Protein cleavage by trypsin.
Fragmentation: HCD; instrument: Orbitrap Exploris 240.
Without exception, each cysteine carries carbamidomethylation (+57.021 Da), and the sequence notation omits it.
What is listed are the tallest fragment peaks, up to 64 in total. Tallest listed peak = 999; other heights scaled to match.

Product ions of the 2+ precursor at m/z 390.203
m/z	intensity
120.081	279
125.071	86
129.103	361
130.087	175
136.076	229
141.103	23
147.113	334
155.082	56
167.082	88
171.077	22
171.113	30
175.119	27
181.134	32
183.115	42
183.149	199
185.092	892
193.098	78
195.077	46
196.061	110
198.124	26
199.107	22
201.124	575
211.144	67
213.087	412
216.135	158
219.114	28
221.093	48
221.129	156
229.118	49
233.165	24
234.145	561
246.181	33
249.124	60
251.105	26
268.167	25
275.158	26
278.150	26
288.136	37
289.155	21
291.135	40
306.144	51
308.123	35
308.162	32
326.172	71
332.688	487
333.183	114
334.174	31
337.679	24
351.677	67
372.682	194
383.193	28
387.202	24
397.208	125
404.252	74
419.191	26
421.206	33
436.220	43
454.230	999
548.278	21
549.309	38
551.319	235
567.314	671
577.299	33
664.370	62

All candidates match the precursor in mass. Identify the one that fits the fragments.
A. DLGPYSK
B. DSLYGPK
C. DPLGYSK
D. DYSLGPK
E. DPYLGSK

DPLGYSK, choice C.

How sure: firm
Peak identities: 147.113 -> y1 | 234.145 -> y2 | 397.208 -> y3 | 454.230 -> y4 | 567.314 -> y5 | 664.370 -> y6 | 332.688 -> y6^2 | 213.087 -> b2 | 326.172 -> b3 | 383.193 -> b4 | 129.103 -> y1-H2O | 130.087 -> y1-NH3 | 216.135 -> y2-H2O | 436.220 -> y4-H2O | 549.309 -> y5-H2O | 275.158 -> y5-H2O^2 | 195.077 -> b2-H2O | 308.162 -> b3-H2O | 185.092 -> a2 | 171.113 -> internal-LG | 183.149 -> internal-PL-CO | 193.098 -> internal-GY-CO | 211.144 -> internal-PL | 221.093 -> internal-GY | 251.105 -> internal-YS | 268.167 -> internal-PLG | 308.123 -> internal-GYS | 334.174 -> internal-LGY | 421.206 -> internal-LGYS | 136.076 -> Imm-Y